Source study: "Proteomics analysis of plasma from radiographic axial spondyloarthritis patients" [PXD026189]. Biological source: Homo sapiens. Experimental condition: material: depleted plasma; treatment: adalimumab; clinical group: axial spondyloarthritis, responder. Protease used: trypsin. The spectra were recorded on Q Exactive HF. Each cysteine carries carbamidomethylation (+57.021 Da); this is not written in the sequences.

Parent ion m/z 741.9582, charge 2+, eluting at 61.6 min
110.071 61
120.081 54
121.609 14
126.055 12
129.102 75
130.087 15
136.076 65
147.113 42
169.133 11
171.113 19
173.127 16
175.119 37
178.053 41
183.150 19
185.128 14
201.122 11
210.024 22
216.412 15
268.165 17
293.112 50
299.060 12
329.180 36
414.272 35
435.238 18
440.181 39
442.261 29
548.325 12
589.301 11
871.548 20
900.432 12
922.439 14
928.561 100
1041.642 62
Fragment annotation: y1-H2O = 129.102, y1-NH3 = 130.087, y1 = 147.113, b2 = 185.128, int(IGP) = 268.165, b4 = 329.180, a5 = 414.272, y3 = 435.238, b5 = 442.261, y4 = 548.325, y7 = 871.548, y8 = 928.561, y9 = 1041.642
Best match: IASGLIGPLIICKK
Assignment confidence: very strong, 99%
Modifications: only the fixed ones; Elemental formula: C68H123N17O17S; Calculated mass: 1481.9004 Da; Matched intensity: 47%; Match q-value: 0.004; From protein: Ceruloplasmin (CP, P00450); Residues: 189-202; Order not shown by the fragments: I1-A2, S3-G4, P8-I10, C12-K13